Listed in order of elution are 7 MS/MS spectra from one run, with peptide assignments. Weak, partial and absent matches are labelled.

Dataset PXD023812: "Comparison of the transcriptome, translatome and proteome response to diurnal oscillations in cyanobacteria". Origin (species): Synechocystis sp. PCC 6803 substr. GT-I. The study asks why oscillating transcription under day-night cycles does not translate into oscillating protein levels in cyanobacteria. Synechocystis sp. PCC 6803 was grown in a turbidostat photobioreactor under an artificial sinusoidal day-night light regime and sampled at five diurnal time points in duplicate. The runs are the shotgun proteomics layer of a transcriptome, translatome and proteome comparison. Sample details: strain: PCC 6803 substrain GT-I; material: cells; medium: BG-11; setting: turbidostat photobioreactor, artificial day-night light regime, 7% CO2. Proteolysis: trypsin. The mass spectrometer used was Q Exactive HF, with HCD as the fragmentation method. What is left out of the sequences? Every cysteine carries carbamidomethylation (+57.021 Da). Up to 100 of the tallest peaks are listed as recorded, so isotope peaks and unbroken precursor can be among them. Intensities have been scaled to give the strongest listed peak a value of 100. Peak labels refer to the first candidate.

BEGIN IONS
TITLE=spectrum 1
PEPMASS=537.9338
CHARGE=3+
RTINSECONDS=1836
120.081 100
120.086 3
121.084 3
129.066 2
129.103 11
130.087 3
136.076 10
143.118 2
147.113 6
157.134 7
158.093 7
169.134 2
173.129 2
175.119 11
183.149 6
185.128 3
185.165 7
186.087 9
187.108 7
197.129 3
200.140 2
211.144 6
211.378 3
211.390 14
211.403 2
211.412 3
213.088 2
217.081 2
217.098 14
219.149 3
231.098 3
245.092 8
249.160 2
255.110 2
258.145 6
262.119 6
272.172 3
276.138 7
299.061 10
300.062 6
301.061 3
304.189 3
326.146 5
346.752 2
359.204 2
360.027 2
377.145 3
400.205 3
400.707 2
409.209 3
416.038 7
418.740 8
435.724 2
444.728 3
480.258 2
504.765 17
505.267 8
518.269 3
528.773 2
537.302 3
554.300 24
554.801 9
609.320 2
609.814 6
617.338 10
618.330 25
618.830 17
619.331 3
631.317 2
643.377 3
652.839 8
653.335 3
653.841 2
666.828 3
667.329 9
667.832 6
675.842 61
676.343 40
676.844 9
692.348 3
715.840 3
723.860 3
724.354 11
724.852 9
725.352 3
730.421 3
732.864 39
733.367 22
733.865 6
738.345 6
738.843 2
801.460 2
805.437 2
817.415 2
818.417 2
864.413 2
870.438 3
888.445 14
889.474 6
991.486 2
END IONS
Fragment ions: 175.12: y1; 480.26: y4; 418.74: y7 2+; 504.77: y9 2+; 554.30: y10 2+; 618.33: y11 2+; 675.84: y12 2+; 732.86: y13 2+; 262.12: b2; 377.15: b3; 158.09: y1-NH3; 609.32: y11-H2O 2+; 609.81: y11-NH3 2+; 667.33: y12-NH3 2+; 723.86: y13-H2O 2+; 724.35: y13-NH3 2+; 245.09: b2-NH3; 258.15: internal TVG; 120.08: imm. F; 121.08: imm. F isotope; 505.27: y9 2+ isotope; 554.80: y10 2+ isotope; 618.83: y11 2+ isotope; 619.33: y11 2+ 2nd isotope; 667.83: y12-NH3 2+ isotope; 676.34: y12 2+ isotope; 676.84: y12 2+ 2nd isotope; 724.85: y13-NH3 2+ isotope; 725.35: y13-NH3 2+ 2nd isotope; 733.37: y13 2+ isotope; 733.87: y13 2+ 2nd isotope
Call: FNN(deam)QVGDRTVGFTR
How sure: firm, 99%
Modifications: deamidation on N3; Molecular formula: C69H106N22O23; Calculated monoisotopic mass: 1610.7801 Da

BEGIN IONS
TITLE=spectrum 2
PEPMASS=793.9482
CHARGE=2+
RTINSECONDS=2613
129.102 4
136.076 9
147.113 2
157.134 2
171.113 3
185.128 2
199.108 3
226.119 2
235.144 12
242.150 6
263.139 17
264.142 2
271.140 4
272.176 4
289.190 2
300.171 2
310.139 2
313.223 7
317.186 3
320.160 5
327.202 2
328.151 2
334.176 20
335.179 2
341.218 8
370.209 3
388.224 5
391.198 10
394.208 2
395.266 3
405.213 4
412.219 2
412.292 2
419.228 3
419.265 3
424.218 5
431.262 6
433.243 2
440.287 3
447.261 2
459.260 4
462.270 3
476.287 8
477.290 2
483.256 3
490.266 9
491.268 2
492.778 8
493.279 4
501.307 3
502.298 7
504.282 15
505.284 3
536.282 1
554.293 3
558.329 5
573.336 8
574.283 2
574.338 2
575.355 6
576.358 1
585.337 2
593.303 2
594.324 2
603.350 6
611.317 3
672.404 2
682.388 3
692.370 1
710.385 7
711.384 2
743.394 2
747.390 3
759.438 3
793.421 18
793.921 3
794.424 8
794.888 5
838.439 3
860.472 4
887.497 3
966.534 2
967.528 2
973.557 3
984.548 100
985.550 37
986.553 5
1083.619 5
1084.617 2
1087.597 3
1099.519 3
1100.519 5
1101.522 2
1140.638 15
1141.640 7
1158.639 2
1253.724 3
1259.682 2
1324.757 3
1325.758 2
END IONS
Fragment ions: 147.11: y1; 431.26: y4; 502.30: y5; 573.34: y6; 672.40: y7; 759.44: y8; 887.50: y10; 984.55: y11; 492.78: y11 2+; 1083.62: y12; 1140.64: y13; 1253.72: y14; 1324.76: y15; 263.14: b2; 334.18: b3; 447.26: b4; 504.28: b5; 603.35: b6; 129.10: y1-H2O; 966.53: y11-H2O; 585.34: b6-H2O; 682.39: b7-H2O; 235.14: a2; 419.27: a4; 476.29: a5; 575.36: a6; 157.13: internal AL-CO; 171.11: internal VA; 185.13: internal AL; 226.12: internal PGA; 242.15: internal ALG; 341.22: internal VALG; 412.22: internal PGASV; 483.26: internal PGASVA; 136.08: imm. Y; 264.14: b2 isotope; 335.18: b3 isotope; 477.29: a5 isotope; 493.28: y11 2+ isotope; 505.28: b5 isotope; 574.34: y6 isotope; 576.36: a6 isotope; 985.55: y11 isotope; 986.55: y11 2nd isotope; 1084.62: y12 isotope; 1141.64: y13 isotope; 1325.76: y15 isotope
Call: YVALGVPGASVAAGVQK
How sure: firm, 99%
Modifications: none; Molecular formula: C72H119N19O21; Calculated monoisotopic mass: 1585.8828 Da

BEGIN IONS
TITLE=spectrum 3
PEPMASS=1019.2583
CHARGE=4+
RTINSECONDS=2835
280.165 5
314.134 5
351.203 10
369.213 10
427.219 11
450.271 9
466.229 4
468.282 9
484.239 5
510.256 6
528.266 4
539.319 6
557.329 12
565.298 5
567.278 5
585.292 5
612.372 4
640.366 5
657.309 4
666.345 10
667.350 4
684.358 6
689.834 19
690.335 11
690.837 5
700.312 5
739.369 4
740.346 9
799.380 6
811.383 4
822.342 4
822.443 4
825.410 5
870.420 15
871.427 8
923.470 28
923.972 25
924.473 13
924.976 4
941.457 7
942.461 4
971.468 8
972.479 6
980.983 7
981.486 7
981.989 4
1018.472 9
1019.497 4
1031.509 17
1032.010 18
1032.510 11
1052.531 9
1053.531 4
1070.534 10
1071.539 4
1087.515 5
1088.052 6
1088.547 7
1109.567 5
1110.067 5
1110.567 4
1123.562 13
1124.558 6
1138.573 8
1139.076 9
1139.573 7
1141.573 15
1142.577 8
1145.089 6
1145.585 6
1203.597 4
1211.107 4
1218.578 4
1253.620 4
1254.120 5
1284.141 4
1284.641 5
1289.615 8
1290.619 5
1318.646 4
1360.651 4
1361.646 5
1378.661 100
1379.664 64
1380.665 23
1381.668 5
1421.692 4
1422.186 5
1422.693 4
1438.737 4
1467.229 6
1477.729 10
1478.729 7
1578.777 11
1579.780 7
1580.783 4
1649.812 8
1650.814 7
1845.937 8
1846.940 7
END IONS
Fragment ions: 557.33: y5; 822.44: y8; 1378.66: y13; 689.83: y13 2+; 1477.73: y14; 739.37: y14 2+; 1578.78: y15; 1649.81: y16; 825.41: y16 2+; 1845.94: y18; 923.47: y18 2+; 980.98: y19 2+; 1031.51: y20 2+; 1088.05: y21 2+; 1138.57: y22 2+; 1253.62: y24 2+; 369.21: b4; 468.28: b5; 539.32: b6; 640.37: b7; 971.47: b10; 1070.53: b11; 1141.57: b12; 1438.74: b15; 1360.65: y13-H2O; 1361.65: y13-NH3; 351.20: b4-H2O; 450.27: b5-H2O; 1052.53: b11-H2O; 1123.56: b12-H2O; 612.37: a7; 314.13: internal TDP; 427.22: internal PTVE; 528.27: internal PTVET; 585.29: internal PVATSE; 657.31: internal PTVETE; 690.34: y13 2+ isotope; 690.84: y13 2+ 2nd isotope; 923.97: y18 2+ isotope; 924.47: y18 2+ 2nd isotope; 924.98: y18 2+ 3rd isotope; 972.48: b10 isotope; 981.49: y19 2+ isotope; 981.99: y19 2+ 2nd isotope; 1032.01: y20 2+ isotope; 1032.51: y20 2+ 2nd isotope; 1053.53: b11-H2O isotope; 1071.54: b11 isotope; 1088.55: y21 2+ isotope; 1124.56: b12-H2O isotope; 1139.08: y22 2+ isotope; 1139.57: y22 2+ 2nd isotope; 1142.58: b12 isotope; 1254.12: y24 2+ isotope; 1379.66: y13 isotope; 1380.67: y13 2nd isotope; 1381.67: y13 3rd isotope; 1478.73: y14 isotope; 1579.78: y15 isotope; 1580.78: y15 2nd isotope; 1650.81: y16 isotope; 1846.94: y18 isotope
Call: TVAPVATSEDVAPTVETETITDPVATVPSNEEGAHPLAEK picked at isotope +1
How sure: good, 95%
Modifications: none; Molecular formula: C175H282N44O67; Calculated monoisotopic mass: 4072.0012 Da

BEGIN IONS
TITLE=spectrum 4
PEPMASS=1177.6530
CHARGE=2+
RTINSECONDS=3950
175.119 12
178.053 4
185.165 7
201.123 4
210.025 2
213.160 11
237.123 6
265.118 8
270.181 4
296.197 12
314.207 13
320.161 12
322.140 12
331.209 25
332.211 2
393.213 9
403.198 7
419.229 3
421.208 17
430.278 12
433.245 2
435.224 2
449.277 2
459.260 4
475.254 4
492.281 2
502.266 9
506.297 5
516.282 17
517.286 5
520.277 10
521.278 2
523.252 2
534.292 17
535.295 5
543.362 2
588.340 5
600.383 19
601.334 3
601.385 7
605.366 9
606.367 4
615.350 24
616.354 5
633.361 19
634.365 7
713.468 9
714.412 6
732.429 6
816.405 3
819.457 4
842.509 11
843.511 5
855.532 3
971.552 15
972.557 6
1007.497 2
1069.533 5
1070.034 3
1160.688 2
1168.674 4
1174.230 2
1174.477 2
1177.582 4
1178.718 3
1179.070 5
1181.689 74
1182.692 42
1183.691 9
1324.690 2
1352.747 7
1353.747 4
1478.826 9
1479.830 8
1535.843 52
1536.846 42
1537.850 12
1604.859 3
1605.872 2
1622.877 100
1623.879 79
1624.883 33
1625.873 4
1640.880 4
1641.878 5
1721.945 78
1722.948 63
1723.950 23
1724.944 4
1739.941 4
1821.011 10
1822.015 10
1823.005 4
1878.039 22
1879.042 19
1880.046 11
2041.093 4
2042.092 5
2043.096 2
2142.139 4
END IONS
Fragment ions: 175.12: y1; 331.21: y3; 430.28: y4; 543.36: y5; 600.38: y6; 713.47: y7; 842.51: y8; 971.55: y9; 1181.69: y11; 1478.83: y14; 1535.84: y15; 1622.88: y16; 1721.95: y17; 1821.01: y18; 1878.04: y19; 2041.09: y20; 2142.14: y21; 213.16: b2; 314.21: b3; 534.29: b5; 633.36: b6; 732.43: b7; 819.46: b8; 1604.86: y16-H2O; 296.20: b3-H2O; 459.26: b4-H2O; 516.28: b5-H2O; 615.35: b6-H2O; 714.41: b7-H2O; 185.17: a2; 506.30: a5; 605.37: a6; 201.12: internal VT; 237.12: internal TY-CO; 265.12: internal TY; 270.18: internal GLV; 320.16: internal YGV; 322.14: internal TYG; 419.23: internal YGVV; 421.21: internal VTYG; 332.21: y3 isotope; 517.29: b5-H2O isotope; 535.30: b5 isotope; 601.39: y6 isotope; 606.37: a6 isotope; 616.35: b6-H2O isotope; 634.37: b6 isotope; 843.51: y8 isotope; 972.56: y9 isotope; 1182.69: y11 isotope; 1183.69: y11 2nd isotope; 1479.83: y14 isotope; 1536.85: y15 isotope; 1537.85: y15 2nd isotope; 1605.87: y16-H2O isotope; 1623.88: y16 isotope; 1624.88: y16 2nd isotope; 1625.87: y16 3rd isotope; 1722.95: y17 isotope; 1723.95: y17 2nd isotope; 1724.94: y17 3rd isotope; 1822.02: y18 isotope; 1823.01: y18 2nd isotope; 1879.04: y19 isotope; 1880.05: y19 2nd isotope; 2042.09: y20 isotope; 2043.10: y20 2nd isotope
Call: LVTYGVVSGD(-h2o)VTPIEEIGLVGVR
How sure: good, 85%
Modifications: dehydration on D10; Molecular formula: C107H176N26O33; Calculated monoisotopic mass: 2353.2893 Da

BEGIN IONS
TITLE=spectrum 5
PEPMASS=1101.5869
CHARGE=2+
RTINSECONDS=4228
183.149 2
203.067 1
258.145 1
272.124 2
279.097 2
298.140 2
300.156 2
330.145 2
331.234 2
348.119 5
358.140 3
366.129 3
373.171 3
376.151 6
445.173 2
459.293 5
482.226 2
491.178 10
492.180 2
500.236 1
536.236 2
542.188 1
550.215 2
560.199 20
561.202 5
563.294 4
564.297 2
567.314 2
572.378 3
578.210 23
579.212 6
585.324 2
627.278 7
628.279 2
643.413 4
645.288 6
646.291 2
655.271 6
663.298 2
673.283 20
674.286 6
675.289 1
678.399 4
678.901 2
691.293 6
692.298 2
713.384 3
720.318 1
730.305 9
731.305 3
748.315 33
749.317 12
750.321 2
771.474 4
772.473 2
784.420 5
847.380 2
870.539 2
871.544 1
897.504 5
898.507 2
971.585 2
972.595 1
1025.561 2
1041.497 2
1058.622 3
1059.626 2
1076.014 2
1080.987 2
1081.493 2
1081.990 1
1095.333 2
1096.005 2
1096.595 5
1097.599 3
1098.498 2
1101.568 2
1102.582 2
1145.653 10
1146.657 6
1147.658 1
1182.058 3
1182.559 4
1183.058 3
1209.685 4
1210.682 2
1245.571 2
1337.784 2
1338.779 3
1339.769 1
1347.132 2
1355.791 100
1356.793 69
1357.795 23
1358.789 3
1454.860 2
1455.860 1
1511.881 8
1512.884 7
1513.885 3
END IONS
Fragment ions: 331.23: y3; 459.29: y4; 572.38: y5; 643.41: y6; 771.47: y7; 870.54: y8; 971.59: y9; 1058.62: y10; 1145.65: y11; 1355.79: y13; 678.40: y13 2+; 1454.86: y14; 1511.88: y15; 491.18: b4; 578.21: b5; 691.29: b6; 748.32: b7; 847.38: b8; 1337.78: y13-H2O; 376.15: b3-H2O; 560.20: b5-H2O; 673.28: b6-H2O; 730.31: b7-H2O; 550.22: a5; 663.30: a6; 720.32: a7; 258.15: internal SLG; 298.14: internal N(-nh3)SL; 348.12: internal YN(-nh3)S; 585.32: internal PISSTV; 492.18: b4 isotope; 561.20: b5-H2O isotope; 579.21: b5 isotope; 674.29: b6-H2O isotope; 675.29: b6-H2O 2nd isotope; 678.90: y13 2+ isotope; 692.30: b6 isotope; 731.31: b7-H2O isotope; 749.32: b7 isotope; 750.32: b7 2nd isotope; 772.47: y7 isotope; 871.54: y8 isotope; 972.60: y9 isotope; 1059.63: y10 isotope; 1146.66: y11 isotope; 1147.66: y11 2nd isotope; 1338.78: y13-H2O isotope; 1356.79: y13 isotope; 1357.80: y13 2nd isotope; 1358.79: y13 3rd isotope; 1455.86: y14 isotope; 1512.88: y15 isotope; 1513.89: y15 2nd isotope
Call: ETYN(-nh3)SLGVPISSTVQAIQAIK
How sure: fair, 75%

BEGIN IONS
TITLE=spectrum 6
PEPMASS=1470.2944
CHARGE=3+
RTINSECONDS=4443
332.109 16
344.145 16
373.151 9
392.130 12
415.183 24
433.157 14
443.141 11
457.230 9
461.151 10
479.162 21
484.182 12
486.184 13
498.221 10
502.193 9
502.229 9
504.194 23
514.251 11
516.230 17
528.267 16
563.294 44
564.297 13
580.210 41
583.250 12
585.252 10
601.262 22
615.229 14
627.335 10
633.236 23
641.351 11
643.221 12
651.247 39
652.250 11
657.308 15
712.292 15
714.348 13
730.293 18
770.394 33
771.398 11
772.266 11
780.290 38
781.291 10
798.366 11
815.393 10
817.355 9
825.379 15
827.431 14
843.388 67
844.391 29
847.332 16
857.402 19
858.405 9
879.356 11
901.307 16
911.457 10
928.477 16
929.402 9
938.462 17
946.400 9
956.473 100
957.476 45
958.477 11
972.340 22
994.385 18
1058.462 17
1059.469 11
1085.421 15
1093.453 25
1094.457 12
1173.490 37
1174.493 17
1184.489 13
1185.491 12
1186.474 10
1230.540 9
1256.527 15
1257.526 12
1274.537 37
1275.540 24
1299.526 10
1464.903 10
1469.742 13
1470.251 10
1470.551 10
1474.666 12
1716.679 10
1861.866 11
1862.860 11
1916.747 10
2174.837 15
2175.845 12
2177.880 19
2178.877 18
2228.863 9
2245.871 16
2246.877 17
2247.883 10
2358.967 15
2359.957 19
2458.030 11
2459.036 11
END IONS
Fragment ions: 392.13: y3; 479.16: y4; 580.21: y5; 651.25: y6; 780.29: y7; 879.36: y8; 994.39: y9; 1093.45: y10; 2177.88: y20; 502.19: b4; 601.26: b5; 843.39: b7; 956.47: b8; 461.15: y4-H2O; 633.24: y6-H2O; 484.18: b4-H2O; 583.25: b5-H2O; 712.29: b6-H2O; 825.38: b7-H2O; 938.46: b8-H2O; 815.39: a7; 928.48: a8; 332.11: internal SDE; 344.15: internal DVE; 373.15: internal WAD; 415.18: internal ADVE; 433.16: internal TSDE; 443.14: internal PDDD; 457.23: internal DVEL; 643.22: internal PDDDAE; 652.25: y6 isotope; 781.29: y7 isotope; 844.39: b7 isotope; 957.48: b8 isotope; 958.48: b8 2nd isotope; 1094.46: y10 isotope; 2178.88: y20 isotope
Call: EWADVELLPEGSLSQTEEDTPDDDAEEEAIVDVEATSDEE picked at isotope +2
How sure: good, 90%
Modifications: none; Molecular formula: C183H276N42O84; Calculated monoisotopic mass: 4405.8616 Da

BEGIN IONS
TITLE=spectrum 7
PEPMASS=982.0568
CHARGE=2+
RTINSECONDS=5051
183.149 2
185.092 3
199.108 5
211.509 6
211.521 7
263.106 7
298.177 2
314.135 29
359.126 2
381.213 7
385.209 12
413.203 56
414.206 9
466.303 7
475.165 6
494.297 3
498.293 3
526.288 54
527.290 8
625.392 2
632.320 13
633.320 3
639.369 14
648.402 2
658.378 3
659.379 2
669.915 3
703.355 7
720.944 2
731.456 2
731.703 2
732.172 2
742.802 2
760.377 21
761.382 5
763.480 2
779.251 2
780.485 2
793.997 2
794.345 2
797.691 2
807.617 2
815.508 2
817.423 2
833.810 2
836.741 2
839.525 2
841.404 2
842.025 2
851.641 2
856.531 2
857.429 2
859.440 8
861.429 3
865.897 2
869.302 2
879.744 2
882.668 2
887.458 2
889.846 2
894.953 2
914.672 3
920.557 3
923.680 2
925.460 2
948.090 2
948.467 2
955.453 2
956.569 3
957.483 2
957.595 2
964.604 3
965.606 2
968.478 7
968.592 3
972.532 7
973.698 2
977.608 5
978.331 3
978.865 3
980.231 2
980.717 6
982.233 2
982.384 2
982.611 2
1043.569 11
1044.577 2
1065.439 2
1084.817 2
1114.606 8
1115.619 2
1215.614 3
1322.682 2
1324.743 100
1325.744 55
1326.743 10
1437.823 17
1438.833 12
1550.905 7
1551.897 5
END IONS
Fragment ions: 632.32: y5; 703.36: y6; 760.38: y7; 859.44: y8; 972.53: y9; 1043.57: y10; 1114.61: y11; 1324.74: y13; 1437.82: y14; 1550.91: y15; 199.11: b2; 314.14: b3; 413.20: b4; 526.29: b5; 639.37: b6; 385.21: a4; 498.29: a5; 466.30: internal PLAAL; 414.21: b4 isotope; 527.29: b5 isotope; 633.32: y5 isotope; 761.38: y7 isotope; 1044.58: y10 isotope; 1115.62: y11 isotope; 1325.74: y13 isotope; 1326.74: y13 2nd isotope; 1438.83: y14 isotope; 1551.90: y15 isotope
Call: (+26)-TADVIIPLAALVGAPLCSR
How sure: good, 90%
Modifications: an acetaldehyde adduct on the N-terminus; Calculated monoisotopic mass: 1962.0972 Da